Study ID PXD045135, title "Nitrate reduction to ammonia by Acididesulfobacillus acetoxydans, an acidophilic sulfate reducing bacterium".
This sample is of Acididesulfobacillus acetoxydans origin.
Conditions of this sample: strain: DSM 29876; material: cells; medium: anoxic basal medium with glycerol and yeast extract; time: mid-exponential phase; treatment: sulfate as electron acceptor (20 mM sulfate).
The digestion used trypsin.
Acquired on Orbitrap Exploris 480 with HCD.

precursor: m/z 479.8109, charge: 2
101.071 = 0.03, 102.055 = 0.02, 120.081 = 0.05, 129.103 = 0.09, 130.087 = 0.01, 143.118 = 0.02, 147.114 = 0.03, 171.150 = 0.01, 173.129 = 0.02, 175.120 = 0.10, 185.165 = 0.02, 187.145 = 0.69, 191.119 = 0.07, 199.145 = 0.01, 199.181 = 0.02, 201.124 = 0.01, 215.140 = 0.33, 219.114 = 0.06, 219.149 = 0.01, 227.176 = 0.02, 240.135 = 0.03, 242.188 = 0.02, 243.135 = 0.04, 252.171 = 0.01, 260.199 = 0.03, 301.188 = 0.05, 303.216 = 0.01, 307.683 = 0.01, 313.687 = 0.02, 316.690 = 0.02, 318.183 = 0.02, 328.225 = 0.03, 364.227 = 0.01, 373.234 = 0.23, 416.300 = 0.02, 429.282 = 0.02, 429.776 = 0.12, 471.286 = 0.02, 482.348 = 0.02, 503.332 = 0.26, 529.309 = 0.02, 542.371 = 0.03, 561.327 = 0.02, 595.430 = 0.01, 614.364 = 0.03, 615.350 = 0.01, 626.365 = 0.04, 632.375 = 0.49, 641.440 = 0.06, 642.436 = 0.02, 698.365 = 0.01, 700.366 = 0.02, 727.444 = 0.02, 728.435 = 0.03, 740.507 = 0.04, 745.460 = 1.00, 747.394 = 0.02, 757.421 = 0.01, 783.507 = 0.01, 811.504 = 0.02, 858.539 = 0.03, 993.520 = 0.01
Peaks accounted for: 147.114 (y1 +K), 301.188 (y3 +PG), 429.282 (y4 +K), 542.371 (y5 +L), 641.440 (y6 +V), 740.507 (y7 +V), 219.114 (b2 +AF), 318.183 (b3 +V), 129.103 (y1-18), 130.087 (y1-17), 191.119 (a2), 120.081 (immonium F)
Proposed peptide: AFVVLKPGK (strong)
Mods: none; Calculated monoisotopic mass: 957.6011 Da; Cleavages seen: 6 of 8; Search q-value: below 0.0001; Source protein: AMP-dependent synthetase/ligase (DEACI_1873, A0A8S0X500); Protein positions: 496-504; Residues whose order the peaks leave open: A1-F2, P7-G8
Probably mixed in: TLLESIKR (2+, m/z 480.30): 175.120 (y1), 215.140 (b2), 303.216 (y2), 328.225 (b3), 416.300 (y3), 503.332 (y4), 632.375 (y5), 745.460 (y6)